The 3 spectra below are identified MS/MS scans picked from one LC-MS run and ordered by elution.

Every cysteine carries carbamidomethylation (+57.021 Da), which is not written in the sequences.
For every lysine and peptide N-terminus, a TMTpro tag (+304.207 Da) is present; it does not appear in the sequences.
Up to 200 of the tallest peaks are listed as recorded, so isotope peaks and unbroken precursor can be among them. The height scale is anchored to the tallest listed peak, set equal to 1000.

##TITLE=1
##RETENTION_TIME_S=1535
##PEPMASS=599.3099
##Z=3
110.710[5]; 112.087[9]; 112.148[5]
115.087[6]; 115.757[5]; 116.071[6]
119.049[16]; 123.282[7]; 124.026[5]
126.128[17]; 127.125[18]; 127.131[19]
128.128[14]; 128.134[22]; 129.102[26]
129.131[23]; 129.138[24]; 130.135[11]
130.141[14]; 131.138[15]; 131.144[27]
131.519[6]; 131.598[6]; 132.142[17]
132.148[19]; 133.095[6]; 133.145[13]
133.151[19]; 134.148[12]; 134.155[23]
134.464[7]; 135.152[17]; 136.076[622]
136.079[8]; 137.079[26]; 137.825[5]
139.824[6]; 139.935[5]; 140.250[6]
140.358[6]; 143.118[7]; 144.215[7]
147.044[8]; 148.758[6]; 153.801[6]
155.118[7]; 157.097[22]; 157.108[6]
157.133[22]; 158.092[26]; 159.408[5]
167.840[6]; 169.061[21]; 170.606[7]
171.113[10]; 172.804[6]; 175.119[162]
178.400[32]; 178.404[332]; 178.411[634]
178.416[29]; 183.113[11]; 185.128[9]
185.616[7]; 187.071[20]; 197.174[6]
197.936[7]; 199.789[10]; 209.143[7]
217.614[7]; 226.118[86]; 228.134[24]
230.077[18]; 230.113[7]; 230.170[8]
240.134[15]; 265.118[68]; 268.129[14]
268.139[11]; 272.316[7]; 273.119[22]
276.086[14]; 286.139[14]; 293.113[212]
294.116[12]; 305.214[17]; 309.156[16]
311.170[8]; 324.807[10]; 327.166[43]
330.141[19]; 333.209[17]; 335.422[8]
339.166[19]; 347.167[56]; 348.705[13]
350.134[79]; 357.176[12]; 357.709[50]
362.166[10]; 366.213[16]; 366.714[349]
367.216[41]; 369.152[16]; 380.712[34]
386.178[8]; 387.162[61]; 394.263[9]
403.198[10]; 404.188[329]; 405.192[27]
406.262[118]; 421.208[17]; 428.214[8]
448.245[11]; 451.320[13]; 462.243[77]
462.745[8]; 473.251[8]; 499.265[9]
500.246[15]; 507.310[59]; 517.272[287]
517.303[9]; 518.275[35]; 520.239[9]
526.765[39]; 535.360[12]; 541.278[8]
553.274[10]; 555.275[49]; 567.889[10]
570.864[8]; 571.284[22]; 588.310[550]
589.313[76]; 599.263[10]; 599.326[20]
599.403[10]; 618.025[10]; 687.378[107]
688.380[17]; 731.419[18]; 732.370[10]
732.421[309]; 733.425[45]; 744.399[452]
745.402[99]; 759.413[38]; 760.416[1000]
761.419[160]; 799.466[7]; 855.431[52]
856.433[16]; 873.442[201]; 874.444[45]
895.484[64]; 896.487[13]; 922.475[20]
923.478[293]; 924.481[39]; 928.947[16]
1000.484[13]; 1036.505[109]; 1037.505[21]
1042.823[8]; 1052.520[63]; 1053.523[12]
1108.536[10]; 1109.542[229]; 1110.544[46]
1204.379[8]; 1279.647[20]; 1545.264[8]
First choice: TTD(-h2o)GVYEGVAIGGDR (prob. 85%)
Elemental formula: C71[13C]7H123N19[15N]2O27
Error: +0.3 ppm
Taxon: Homo sapiens
Observed mass: 1794.908 Da
Order not shown by the fragments: D3-V5, G13-D14
Interpreted peaks: 175.119: y1 +R, 347.167: y3 +GD, 404.188: y4 +G, 517.272: y5 +I, 588.310: y6 +A, 687.378: y7 +V, 744.399: y8 +G, 873.442: y9 +E, 1036.505: y10 +Y, 406.262: b1 +T, 507.310: b2 +T, 760.416: b5 +D(-h2o)GV, 923.478: b6 +Y, 1052.520: b7 +E, 1109.542: b8 +G, 1279.647: b10 +VA, 157.108: y1-H2O, 158.092: y1-NH3, 273.119: y2-NH3, 330.141: y3-NH3, 386.178: y4-H2O, 387.162: y4-NH3, 499.265: y5-H2O, 500.246: y5-NH3, 571.284: y6-NH3, 855.431: y9-H2O, 732.421: a5, 895.484: a6, 129.102: internal-GV-CO, 143.118: internal-VA-CO, 157.097: internal-GV, 157.133: internal-AI-CO, 169.061: internal-EG-H2O, 171.113: internal-VA, 185.128: internal-AI, 187.071: internal-EG, 228.134: internal-GVA, 230.077: internal-GGD, 265.118: internal-YE-CO, 268.129: internal-EGV-H2O, 286.139: internal-EGV, 293.113: internal-YE, 350.134: internal-YEG, 357.176: internal-EGVA, 112.087: Imm-R-NH3, 136.076: Imm-Y, 305.214: whole tag, 126.128: reporter, 127.125: reporter, 127.131: reporter, 128.128: reporter, 128.134: reporter, 129.131: reporter, 129.138: reporter, 130.135: reporter, 130.141: reporter, 131.138: reporter, 131.144: reporter, 132.142: reporter, 132.148: reporter, 133.145: reporter, 133.151: reporter, 134.148: reporter, 134.155: reporter, 135.152: reporter, 137.079: Imm-Y+i, 294.116: internal-YE+i, 405.192: y4+i, 518.275: y5+i, 589.313: y6+i, 688.380: y7+i, 733.425: a5+i, 745.402: y8+i, 761.419: b5+i, 856.433: y9-H2O+i, 874.444: y9+i, 896.487: a6+i, 924.481: b6+i, 1037.505: y10+i, 1053.523: b7+i, 1110.544: b8+i

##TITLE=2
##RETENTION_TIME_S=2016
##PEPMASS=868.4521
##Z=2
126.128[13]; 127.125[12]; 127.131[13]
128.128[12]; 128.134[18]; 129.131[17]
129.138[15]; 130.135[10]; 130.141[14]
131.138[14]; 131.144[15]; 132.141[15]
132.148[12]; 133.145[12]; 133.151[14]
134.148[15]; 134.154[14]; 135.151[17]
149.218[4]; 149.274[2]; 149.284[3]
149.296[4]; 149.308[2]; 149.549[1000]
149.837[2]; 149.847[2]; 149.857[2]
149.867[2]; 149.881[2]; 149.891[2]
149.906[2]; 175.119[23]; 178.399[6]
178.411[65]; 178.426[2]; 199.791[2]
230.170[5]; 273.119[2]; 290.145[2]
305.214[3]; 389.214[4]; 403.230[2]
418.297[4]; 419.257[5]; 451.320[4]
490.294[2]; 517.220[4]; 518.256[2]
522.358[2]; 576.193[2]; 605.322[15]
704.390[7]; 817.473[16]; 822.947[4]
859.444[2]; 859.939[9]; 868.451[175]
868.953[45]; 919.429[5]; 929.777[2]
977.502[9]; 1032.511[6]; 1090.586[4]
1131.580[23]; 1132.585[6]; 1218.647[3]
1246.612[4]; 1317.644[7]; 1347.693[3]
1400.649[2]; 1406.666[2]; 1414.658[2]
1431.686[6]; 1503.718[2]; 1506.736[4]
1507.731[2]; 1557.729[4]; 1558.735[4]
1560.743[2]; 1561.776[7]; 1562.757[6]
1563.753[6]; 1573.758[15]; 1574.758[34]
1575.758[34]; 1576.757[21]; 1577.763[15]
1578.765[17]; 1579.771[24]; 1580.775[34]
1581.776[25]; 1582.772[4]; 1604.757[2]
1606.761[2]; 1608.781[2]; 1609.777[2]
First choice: NADVICLQEVDR (prob. 90%)
Elemental formula: C66[13C]7H123N19[15N]2O25S
Error: +0.1 ppm
Taxon: Homo sapiens
Observed mass: 1734.890 Da
Order not shown by the fragments: none
Interpreted peaks: 175.119: y1 +R, 290.145: y2 +D, 389.214: y3 +V, 518.256: y4 +E, 919.429: y7 +CLQ, 1032.511: y8 +I, 1131.580: y9 +V, 1246.612: y10 +D, 1317.644: y11 +A, 419.257: b1 +N, 490.294: b2 +A, 605.322: b3 +D, 704.390: b4 +V, 817.473: b5 +I, 977.502: b6 +C, 1090.586: b7 +L, 1218.647: b8 +Q, 1347.693: b9 +E, 1561.776: b11 +VD, 273.119: y2-NH3, 859.444: precursor-H2O²⁺, 859.939: precursor-NH3²⁺, 868.451: precursor²⁺, 305.214: whole tag, 126.128: reporter, 127.125: reporter, 127.131: reporter, 128.128: reporter, 128.134: reporter, 129.131: reporter, 129.138: reporter, 130.135: reporter, 130.141: reporter, 131.138: reporter, 131.144: reporter, 132.141: reporter, 132.148: reporter, 133.145: reporter, 133.151: reporter, 134.148: reporter, 134.154: reporter, 135.151: reporter, 868.953: precursor²⁺+i, 1132.585: y9+i

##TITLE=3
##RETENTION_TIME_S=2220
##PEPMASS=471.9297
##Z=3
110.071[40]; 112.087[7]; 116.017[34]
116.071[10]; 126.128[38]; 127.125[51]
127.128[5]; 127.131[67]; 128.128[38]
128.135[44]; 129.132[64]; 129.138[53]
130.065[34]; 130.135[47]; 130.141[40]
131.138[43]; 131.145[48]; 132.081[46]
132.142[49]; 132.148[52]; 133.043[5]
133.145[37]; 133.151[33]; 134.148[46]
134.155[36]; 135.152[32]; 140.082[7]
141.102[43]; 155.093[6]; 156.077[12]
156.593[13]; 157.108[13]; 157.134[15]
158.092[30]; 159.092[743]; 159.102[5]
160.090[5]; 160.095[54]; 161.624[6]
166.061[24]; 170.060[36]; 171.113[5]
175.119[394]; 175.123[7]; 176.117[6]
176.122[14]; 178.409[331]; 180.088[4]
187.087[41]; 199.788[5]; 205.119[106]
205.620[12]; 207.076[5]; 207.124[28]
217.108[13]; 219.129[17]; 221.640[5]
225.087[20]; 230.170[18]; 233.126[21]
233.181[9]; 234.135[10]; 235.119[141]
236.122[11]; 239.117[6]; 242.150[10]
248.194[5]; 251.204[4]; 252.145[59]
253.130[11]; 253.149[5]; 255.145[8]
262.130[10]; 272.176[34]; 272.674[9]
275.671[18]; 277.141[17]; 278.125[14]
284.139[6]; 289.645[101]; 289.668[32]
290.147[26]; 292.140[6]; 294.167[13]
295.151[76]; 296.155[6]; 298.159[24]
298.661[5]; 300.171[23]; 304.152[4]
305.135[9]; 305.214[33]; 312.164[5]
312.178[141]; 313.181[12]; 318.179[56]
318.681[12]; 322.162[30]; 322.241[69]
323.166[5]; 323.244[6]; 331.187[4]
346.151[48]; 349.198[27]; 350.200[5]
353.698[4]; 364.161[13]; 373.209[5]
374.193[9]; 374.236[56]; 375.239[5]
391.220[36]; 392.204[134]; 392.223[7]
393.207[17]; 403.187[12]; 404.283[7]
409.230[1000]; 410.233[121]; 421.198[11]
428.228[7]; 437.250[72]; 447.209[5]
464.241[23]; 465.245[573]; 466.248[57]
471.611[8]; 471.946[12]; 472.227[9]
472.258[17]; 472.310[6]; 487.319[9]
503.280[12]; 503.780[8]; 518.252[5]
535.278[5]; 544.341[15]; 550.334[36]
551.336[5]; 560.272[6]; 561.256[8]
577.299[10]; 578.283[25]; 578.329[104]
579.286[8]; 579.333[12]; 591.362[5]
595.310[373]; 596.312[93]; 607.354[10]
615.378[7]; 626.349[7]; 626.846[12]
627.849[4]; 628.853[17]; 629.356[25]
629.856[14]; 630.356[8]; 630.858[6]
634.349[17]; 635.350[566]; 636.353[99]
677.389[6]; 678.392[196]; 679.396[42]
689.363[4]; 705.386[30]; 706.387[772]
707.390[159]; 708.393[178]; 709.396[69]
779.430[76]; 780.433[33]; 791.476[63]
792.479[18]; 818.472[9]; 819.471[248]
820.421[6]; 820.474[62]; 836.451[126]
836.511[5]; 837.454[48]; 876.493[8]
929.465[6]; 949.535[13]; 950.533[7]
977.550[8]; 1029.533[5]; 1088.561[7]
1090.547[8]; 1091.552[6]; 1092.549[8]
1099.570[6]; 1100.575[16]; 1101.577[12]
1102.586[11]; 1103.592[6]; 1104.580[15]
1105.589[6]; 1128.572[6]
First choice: CLGALWPHR (prob. 99%)
Elemental formula: C58[13C]7H101N17[15N]2O14S
Error: +0.1 ppm
Taxon: Homo sapiens
Observed mass: 1412.767 Da
Order not shown by the fragments: none
Interpreted peaks: 175.119: y1 +R, 312.178: y2 +H, 156.593: y2²⁺, 409.230: y3 +P, 205.119: y3²⁺, 595.310: y4 +W, 298.159: y4²⁺, 708.393: y5 +L, 779.430: y6 +A, 836.451: y7 +G, 949.535: y8 +L, 465.245: b1 +C, 578.329: b2 +L, 635.350: b3 +G, 706.387: b4 +A, 819.471: b5 +L, 157.108: y1-H2O, 158.092: y1-NH3, 294.167: y2-H2O, 295.151: y2-NH3, 391.220: y3-H2O, 392.204: y3-NH3, 577.299: y4-H2O, 578.283: y4-NH3, 289.645: y4-NH3²⁺, 437.250: a1, 550.334: a2, 607.354: a3, 678.392: a4, 791.476: a5, 707.390: precursor²⁺, 171.113: internal-LG, 207.124: internal-PH-CO, 235.119: internal-PH, 242.150: internal-LGA, 272.176: internal-LW-CO, 284.139: internal-WP, 300.171: internal-LW, 421.198: internal-WPH, 428.228: internal-GALW, 110.071: Imm-H, 112.087: Imm-R-NH3, 133.043: Imm-C(cam), 159.092: Imm-W, 305.214: whole tag, 126.128: reporter, 127.125: reporter, 127.128: reporter, 127.131: reporter, 128.128: reporter, 128.135: reporter, 129.132: reporter, 129.138: reporter, 130.135: reporter, 130.141: reporter, 131.138: reporter, 131.145: reporter, 132.142: reporter, 132.148: reporter, 133.145: reporter, 133.151: reporter, 134.148: reporter, 134.155: reporter, 135.152: reporter, 160.095: Imm-W+i, 176.122: y1+i, 205.620: y3²⁺+i, 236.122: internal-PH+i, 290.147: y4-NH3²⁺+i, 296.155: y2-NH3+i, 298.661: y4²⁺+i, 313.181: y2+i, 392.223: y3-H2O+i, 393.207: y3-NH3+i, 410.233: y3+i, 466.248: b1+i, 551.336: a2+i, 579.286: y4-NH3+i, 579.333: b2+i, 596.312: y4+i, 636.353: b3+i, 679.396: a4+i, 709.396: y5+i, 780.433: y6+i, 792.479: a5+i, 820.474: b5+i, 837.454: y7+i, 950.533: y8+i

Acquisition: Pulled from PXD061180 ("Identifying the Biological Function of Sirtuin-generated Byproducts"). The sample was prepared from Homo sapiens. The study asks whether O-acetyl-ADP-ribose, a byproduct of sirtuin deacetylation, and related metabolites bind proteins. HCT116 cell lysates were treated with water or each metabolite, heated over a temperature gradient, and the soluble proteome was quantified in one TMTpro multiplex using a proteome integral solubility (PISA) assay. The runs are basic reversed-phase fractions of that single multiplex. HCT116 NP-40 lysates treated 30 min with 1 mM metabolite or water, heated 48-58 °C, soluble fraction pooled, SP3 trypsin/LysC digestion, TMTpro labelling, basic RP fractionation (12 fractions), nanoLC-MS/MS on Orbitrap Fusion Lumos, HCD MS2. The sample: strain: HCT116; material: cell lysate; extract: soluble fraction after 48-58 °C heat gradient; multiplexed treatments: water control, O-acetyl-ADP-ribose, ADP-ribose, nicotinamide, NAD, AMP (1 mM each). Digestion of the proteins employed trypsin. Mass spectrometer Orbitrap Fusion Lumos, fragmentation HCD.